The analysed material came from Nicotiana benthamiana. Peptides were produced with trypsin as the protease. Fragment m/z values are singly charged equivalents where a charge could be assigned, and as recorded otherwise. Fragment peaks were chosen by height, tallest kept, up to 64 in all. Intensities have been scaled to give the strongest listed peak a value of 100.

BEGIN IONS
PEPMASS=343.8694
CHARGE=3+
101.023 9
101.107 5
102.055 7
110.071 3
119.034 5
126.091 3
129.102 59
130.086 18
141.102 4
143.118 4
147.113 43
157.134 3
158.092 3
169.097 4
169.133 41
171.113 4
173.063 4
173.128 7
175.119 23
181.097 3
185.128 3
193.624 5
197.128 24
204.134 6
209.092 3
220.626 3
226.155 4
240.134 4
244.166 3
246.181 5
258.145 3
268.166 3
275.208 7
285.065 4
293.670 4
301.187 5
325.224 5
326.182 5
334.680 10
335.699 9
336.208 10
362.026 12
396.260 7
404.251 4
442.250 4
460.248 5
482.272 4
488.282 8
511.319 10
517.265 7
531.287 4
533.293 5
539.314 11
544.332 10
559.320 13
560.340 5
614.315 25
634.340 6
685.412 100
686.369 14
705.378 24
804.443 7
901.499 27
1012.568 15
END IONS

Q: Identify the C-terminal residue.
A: Lysine [K].

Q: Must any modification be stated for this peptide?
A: No modifications to list.

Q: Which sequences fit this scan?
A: KPVATEEKK
Match confidence: 0.99

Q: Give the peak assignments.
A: 101.107 is a1+; 102.055 is Imm-E; 129.102 is y1-H2O+; 130.086 is y1-NH3+; 147.113 is y1+; 193.624 is y3-H2O++; 226.155 is b2+; 258.145 is y4-H2O++; 268.166 is internal PVA; 275.208 is y2+; 325.224 is b3+; 396.260 is b4+; 404.251 is y3+; 442.250 is b8++; 533.293 is y4+; 634.340 is y5+; 705.378 is y6+; 804.443 is y7+; 901.499 is y8+

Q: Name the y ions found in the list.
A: y1, y2, y3, y4, y5, y6, y7 and y8.